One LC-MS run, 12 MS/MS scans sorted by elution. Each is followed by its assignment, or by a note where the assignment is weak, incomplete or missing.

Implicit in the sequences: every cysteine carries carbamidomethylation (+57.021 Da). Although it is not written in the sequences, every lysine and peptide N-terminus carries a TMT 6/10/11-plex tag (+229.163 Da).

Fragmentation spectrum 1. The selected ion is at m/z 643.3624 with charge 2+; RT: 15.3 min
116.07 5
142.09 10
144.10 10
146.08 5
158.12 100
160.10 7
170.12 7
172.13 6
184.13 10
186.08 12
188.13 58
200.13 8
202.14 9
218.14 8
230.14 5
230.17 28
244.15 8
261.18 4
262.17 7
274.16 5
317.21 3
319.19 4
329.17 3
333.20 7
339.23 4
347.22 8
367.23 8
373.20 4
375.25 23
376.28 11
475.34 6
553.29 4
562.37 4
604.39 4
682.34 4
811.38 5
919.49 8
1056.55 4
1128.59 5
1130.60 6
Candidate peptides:
1. HGEEQ(+0.98)VK	75%
Assigned peaks:
116.07 5 none
142.09 10 none
144.10 10 none
146.08 5 none
158.12 100 none
160.10 7 none
170.12 7 none
172.13 6 none
184.13 10 none
186.08 12 none
188.13 58 none
200.13 8 none
202.14 9 none
218.14 8 none
230.14 5 none
230.17 28 tag ion
244.15 8 none
261.18 4 none
262.17 7 none
274.16 5 none
317.21 3 none
319.19 4 none
329.17 3 none
333.20 7 none
339.23 4 a1+
347.22 8 none
367.23 8 b1+
373.20 4 none
375.25 23 none
376.28 11 y1+
475.34 6 y2+
553.29 4 b3+
562.37 4 none
604.39 4 y3+
682.34 4 b4+
811.38 5 b5+
919.49 8 y6+
1056.55 4 none
1128.59 5 none
1130.60 6 none

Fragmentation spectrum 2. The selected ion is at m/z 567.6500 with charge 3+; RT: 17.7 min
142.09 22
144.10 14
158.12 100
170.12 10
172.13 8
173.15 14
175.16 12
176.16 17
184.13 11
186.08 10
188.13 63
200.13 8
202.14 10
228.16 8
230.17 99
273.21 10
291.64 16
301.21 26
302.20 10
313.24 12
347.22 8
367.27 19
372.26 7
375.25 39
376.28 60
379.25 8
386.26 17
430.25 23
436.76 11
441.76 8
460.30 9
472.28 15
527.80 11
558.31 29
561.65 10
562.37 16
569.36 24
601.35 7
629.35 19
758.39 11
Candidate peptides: no confident match

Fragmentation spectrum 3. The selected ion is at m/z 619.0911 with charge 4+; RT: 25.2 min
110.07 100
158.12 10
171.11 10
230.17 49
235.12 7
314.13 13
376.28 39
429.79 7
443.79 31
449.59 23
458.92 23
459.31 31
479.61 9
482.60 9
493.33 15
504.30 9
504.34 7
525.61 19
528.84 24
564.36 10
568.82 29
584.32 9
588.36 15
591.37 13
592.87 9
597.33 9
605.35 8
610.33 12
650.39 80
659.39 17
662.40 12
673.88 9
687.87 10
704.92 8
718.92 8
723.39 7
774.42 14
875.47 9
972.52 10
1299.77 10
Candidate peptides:
1. VKAEVAAGDHPTDAEM(+15.99)K isolated at M+1	99%
Assigned peaks:
110.07 100 Imm-H
158.12 10 none
171.11 10 int. VA
230.17 49 tag ion
235.12 7 int. HP
314.13 13 int. PTD
376.28 39 y1+
429.79 7 none
443.79 31 b4++
449.59 23 none
458.92 23 none
459.31 31 y2-CH4SO+
479.61 9 b10+++
482.60 9 none
493.33 15 b5++
504.30 9 none
504.34 7 none
525.61 19 none
528.84 24 b6++
564.36 10 b7++
568.82 29 none
584.32 9 none
588.36 15 y3-CH4SO+
591.37 13 none
592.87 9 b8++
597.33 9 none
605.35 8 none
610.33 12 none
650.39 80 b9++
659.39 17 y4-CH4SO+
662.40 12 none
673.88 9 none
687.87 10 none
704.92 8 none
718.92 8 b10++
723.39 7 y4+
774.42 14 y5-CH4SO+
875.47 9 y6-CH4SO+
972.52 10 y7-CH4SO+
1299.77 10 b9+

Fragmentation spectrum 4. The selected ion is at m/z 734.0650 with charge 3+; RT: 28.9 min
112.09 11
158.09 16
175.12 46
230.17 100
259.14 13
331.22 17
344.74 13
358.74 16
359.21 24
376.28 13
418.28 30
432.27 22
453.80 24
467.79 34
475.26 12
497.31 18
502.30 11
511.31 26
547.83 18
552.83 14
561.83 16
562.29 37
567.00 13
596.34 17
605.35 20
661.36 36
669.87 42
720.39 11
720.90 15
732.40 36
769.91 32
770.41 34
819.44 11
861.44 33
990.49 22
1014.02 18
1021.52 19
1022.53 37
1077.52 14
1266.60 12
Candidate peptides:
1. EKFASTSEEAVSAQTR isolated at M+1	99%
Assigned peaks:
112.09 11 Imm-R-NH3
158.09 16 y1-NH3+
175.12 46 y1+
230.17 100 tag ion
259.14 13 y2-NH3+
331.22 17 a1+
344.74 13 none
358.74 16 b2++
359.21 24 b1+
376.28 13 none
418.28 30 none
432.27 22 b3++
453.80 24 none
467.79 34 b4++
475.26 12 y4+
497.31 18 none
502.30 11 b5-H2O++
511.31 26 b5++
547.83 18 none
552.83 14 b6-H2O++
561.83 16 b6++
562.29 37 y5+
567.00 13 none
596.34 17 b7-H2O++
605.35 20 b7++
661.36 36 y6+
669.87 42 b8++
720.39 11 none
720.90 15 none
732.40 36 y7+
769.91 32 b10++
770.41 34 b10++ isotope
819.44 11 b11++
861.44 33 y8+
990.49 22 y9+
1014.02 18 none
1021.52 19 none
1022.53 37 none
1077.52 14 y10+
1266.60 12 none

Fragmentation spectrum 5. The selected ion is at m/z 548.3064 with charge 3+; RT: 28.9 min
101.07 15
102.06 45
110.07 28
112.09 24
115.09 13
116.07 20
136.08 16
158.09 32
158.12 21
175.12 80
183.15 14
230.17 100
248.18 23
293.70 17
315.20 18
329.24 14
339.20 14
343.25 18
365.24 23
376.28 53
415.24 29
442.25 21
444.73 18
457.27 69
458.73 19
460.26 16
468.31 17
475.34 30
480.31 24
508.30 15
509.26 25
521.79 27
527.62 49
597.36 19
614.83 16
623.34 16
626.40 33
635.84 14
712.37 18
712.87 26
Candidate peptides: unknown

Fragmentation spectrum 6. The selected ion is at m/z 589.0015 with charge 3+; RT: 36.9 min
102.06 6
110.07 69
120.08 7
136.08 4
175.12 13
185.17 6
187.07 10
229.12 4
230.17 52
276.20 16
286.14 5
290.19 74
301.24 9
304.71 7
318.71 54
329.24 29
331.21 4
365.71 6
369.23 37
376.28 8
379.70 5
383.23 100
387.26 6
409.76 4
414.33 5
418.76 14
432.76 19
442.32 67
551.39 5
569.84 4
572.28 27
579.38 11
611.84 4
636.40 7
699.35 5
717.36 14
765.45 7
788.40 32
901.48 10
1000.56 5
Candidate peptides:
1. VLHGEVIAEKD(-18.01)D	40%
2. VLHGEVIAEKDD(-18.01)	40%
3. VLHGEVIAE(-18.01)KDD	10%
Assigned peaks (first sequence):
102.06 6 Imm-E
110.07 69 Imm-H
120.08 7 none
136.08 4 none
175.12 13 none
185.17 6 none
187.07 10 int. GE
229.12 4 int. EV
230.17 52 tag ion
276.20 16 none
286.14 5 int. GEV
290.19 74 b3++
301.24 9 a1+
304.71 7 none
318.71 54 b4++
329.24 29 b1+
331.21 4 none
365.71 6 none
369.23 37 none
376.28 8 none
379.70 5 none
383.23 100 b5++
387.26 6 none
409.76 4 none
414.33 5 a2+
418.76 14 none
432.76 19 b6++
442.32 67 b2+
551.39 5 a3+
569.84 4 none
572.28 27 none
579.38 11 b3+
611.84 4 none
636.40 7 b4+
699.35 5 y4-H2O+
717.36 14 y4+
765.45 7 b5+
788.40 32 y5+
901.48 10 y6+
1000.56 5 y7+

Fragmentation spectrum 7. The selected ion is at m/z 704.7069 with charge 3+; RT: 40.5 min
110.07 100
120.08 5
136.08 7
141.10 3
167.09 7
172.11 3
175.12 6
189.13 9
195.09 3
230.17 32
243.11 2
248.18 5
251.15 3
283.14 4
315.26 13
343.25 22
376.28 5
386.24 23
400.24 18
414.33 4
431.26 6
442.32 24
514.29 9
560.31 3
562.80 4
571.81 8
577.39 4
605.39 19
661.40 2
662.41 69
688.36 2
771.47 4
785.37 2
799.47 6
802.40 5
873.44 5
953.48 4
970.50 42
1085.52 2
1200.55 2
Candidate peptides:
1. IVYGHLDDPANQEIE(+14.02)R	75%
2. IVYGHLDDPANQEIER(+14.02)	10%
Assigned peaks (first sequence):
110.07 100 Imm-H
120.08 5 none
136.08 7 Imm-Y
141.10 3 none
167.09 7 int. GH-CO
172.11 3 none
175.12 6 y1+
189.13 9 none
195.09 3 int. GH
230.17 32 tag ion
243.11 2 int. NQ
248.18 5 none
251.15 3 int. HL
283.14 4 int. PAN
315.26 13 a1+
343.25 22 b1+
376.28 5 none
386.24 23 none
400.24 18 b5++
414.33 4 a2+
431.26 6 y3+
442.32 24 b2+
514.29 9 b7++
560.31 3 y4+
562.80 4 b8-H2O++
571.81 8 b8++
577.39 4 a3+
605.39 19 b3+
661.40 2 none
662.41 69 b4+
688.36 2 y5+
771.47 4 a5+
785.37 2 y6-NH3+
799.47 6 b5+
802.40 5 y6+
873.44 5 y7+
953.48 4 y8-NH3+
970.50 42 y8+
1085.52 2 y9+
1200.55 2 y10+

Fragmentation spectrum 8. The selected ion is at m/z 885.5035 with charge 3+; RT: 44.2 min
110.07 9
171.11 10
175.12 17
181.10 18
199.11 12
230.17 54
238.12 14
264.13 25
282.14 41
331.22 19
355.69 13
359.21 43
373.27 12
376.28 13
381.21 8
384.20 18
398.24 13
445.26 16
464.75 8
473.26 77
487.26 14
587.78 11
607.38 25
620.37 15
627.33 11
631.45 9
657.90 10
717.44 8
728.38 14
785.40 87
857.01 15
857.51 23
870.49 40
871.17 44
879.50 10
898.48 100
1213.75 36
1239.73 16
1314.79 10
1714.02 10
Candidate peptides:
1. ENPGTGIPTTVTPEIERVKR isolated at M+2	85%
Assigned peaks:
110.07 9 none
171.11 10 int. GI
175.12 17 y1+
181.10 18 int. PT-H2O
199.11 12 int. PT
230.17 54 tag ion
238.12 14 none
264.13 25 none
282.14 41 none
331.22 19 a1+
355.69 13 none
359.21 43 b1+
373.27 12 none
376.28 13 none
381.21 8 none
384.20 18 none
398.24 13 none
445.26 16 a2+
464.75 8 none
473.26 77 b2+
487.26 14 none
587.78 11 none
607.38 25 none
620.37 15 none
627.33 11 b4+
631.45 9 y3+
657.90 10 none
717.44 8 none
728.38 14 b5+
785.40 87 b6+
857.01 15 none
857.51 23 none
870.49 40 a7+
871.17 44 none
879.50 10 none
898.48 100 b7+
1213.75 36 none
1239.73 16 none
1314.79 10 none
1714.02 10 none

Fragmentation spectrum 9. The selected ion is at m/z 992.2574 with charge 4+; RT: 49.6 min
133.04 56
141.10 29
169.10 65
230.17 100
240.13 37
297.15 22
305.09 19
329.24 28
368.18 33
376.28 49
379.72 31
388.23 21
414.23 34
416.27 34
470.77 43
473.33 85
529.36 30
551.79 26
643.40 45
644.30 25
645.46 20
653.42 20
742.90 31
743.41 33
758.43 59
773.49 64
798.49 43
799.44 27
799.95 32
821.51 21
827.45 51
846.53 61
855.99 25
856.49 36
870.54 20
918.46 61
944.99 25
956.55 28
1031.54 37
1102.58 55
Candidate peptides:
1. VSLNDCLACSGCVTSAETVLITQQSHEELRK isolated at M+2	90%
Assigned peaks:
133.04 56 Imm-C(cam)
141.10 29 none
169.10 65 none
230.17 100 tag ion
240.13 37 none
297.15 22 none
305.09 19 int. CSG
329.24 28 b1+
368.18 33 none
376.28 49 y1+
379.72 31 none
388.23 21 none
414.23 34 none
416.27 34 b2+
470.77 43 none
473.33 85 none
529.36 30 b3+
551.79 26 none
643.40 45 b4+
644.30 25 none
645.46 20 y3+
653.42 20 none
742.90 31 y10++
743.41 33 y10++ isotope
758.43 59 b5+
773.49 64 none
798.49 43 none
799.44 27 none
799.95 32 none
821.51 21 none
827.45 51 none
846.53 61 none
855.99 25 y12++
856.49 36 y12++ isotope
870.54 20 none
918.46 61 b6+
944.99 25 none
956.55 28 none
1031.54 37 b7+
1102.58 55 b8+

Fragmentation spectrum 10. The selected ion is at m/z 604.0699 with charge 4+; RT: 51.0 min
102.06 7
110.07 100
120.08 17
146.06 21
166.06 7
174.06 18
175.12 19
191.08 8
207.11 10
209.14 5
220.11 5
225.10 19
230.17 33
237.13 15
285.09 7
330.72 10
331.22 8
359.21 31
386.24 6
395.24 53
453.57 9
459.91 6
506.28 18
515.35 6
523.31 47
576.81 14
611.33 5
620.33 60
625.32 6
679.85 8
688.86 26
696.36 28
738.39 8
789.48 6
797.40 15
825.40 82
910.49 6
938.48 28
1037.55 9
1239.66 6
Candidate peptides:
1. EFW(+3.99)EIVHSFTDEQKR	90%
Assigned peaks:
102.06 7 Imm-E
110.07 100 Imm-H
120.08 17 Imm-F
146.06 21 none
166.06 7 none
174.06 18 none
175.12 19 y1+
191.08 8 none
207.11 10 none
209.14 5 int. VH-CO
220.11 5 none
225.10 19 int. HS
230.17 33 tag ion
237.13 15 int. VH
285.09 7 none
330.72 10 y3++
331.22 8 a1+
359.21 31 b1+
386.24 6 y4-H2O++
395.24 53 y4++
453.57 9 none
459.91 6 none
506.28 18 b2+
515.35 6 y2-NH3+
523.31 47 none
576.81 14 y7++
611.33 5 y8-H2O++
620.33 60 y8++
625.32 6 none
679.85 8 y9-H2O++
688.86 26 y9++
696.36 28 b3+
738.39 8 y10++
789.48 6 y4+
797.40 15 a4+
825.40 82 b4+
910.49 6 a5+
938.48 28 b5+
1037.55 9 b6+
1239.66 6 y8+

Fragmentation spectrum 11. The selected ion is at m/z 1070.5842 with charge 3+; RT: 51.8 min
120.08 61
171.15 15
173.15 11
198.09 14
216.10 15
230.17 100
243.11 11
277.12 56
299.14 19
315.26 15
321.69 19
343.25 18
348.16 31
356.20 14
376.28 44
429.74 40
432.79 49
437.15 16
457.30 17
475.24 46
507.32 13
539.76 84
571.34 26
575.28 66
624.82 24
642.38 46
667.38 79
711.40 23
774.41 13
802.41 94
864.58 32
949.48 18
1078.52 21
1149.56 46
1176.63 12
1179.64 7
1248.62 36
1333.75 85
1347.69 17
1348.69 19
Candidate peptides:
1. INNACFEAVVVTNTIPQEDKMK isolated at M+1	98%
Assigned peaks:
120.08 61 Imm-F
171.15 15 none
173.15 11 none
198.09 14 int. TN-H2O
216.10 15 int. TN
230.17 100 tag ion
243.11 11 none
277.12 56 int. FE
299.14 19 none
315.26 15 a1+
321.69 19 none
343.25 18 b1+
348.16 31 int. FEA
356.20 14 none
376.28 44 y1+
429.74 40 none
432.79 49 y3++
437.15 16 int. CFE
457.30 17 b2+
475.24 46 none
507.32 13 y2+
539.76 84 none
571.34 26 b3+
575.28 66 none
624.82 24 none
642.38 46 b4+
667.38 79 y7++
711.40 23 none
774.41 13 a5+
802.41 94 b5+
864.58 32 y3+
949.48 18 b6+
1078.52 21 b7+
1149.56 46 b8+
1176.63 12 none
1179.64 7 none
1248.62 36 b9+
1333.75 85 y7+
1347.69 17 b10+
1348.69 19 b10+ isotope

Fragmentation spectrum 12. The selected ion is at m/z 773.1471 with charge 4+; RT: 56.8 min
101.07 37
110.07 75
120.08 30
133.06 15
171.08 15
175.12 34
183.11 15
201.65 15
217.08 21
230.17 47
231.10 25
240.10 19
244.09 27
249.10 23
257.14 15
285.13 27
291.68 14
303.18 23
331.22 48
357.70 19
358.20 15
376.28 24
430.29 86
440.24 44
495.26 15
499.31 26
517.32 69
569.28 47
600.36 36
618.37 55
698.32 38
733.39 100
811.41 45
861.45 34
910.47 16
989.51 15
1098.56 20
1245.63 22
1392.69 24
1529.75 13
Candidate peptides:
1. TVSTDQQVTELQHFFSTVLEEHQR isolated at M+1	99%
Assigned peaks:
101.07 37 Imm-Q
110.07 75 Imm-H
120.08 30 Imm-F
133.06 15 none
171.08 15 none
175.12 34 y1+
183.11 15 none
201.65 15 none
217.08 21 int. TD
230.17 47 tag ion
231.10 25 int. TE
240.10 19 none
244.09 27 int. DQ
249.10 23 none
257.14 15 int. HF-CO
285.13 27 int. HF
291.68 14 none
303.18 23 y2+
331.22 48 b1+
357.70 19 none
358.20 15 none
376.28 24 none
430.29 86 b2+
440.24 44 y3+
495.26 15 none
499.31 26 b3-H2O+
517.32 69 b3+
569.28 47 y4+
600.36 36 b4-H2O+
618.37 55 b4+
698.32 38 y5+
733.39 100 b5+
811.41 45 y6+
861.45 34 b6+
910.47 16 y7+
989.51 15 b7+
1098.56 20 y9+
1245.63 22 y10+
1392.69 24 y11+
1529.75 13 y12+

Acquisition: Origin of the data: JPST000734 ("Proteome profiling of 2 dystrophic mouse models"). The sample comes from Mus musculus. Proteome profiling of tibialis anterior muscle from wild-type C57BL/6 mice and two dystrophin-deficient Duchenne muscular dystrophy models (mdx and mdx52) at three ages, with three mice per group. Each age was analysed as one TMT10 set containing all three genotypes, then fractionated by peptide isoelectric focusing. Sample details: strain: C57BL/6 background; material: tibialis anterior muscle; health: mixed: healthy and Duchenne muscular dystrophy models; time: 16 weeks of age; multiplexed genotypes: wild type, mdx, mdx52 (3 mice each); fraction: IEF fraction 66. The peptides come from proteins digested with trypsin. Spectra from Q Exactive, fragmentation method HCD.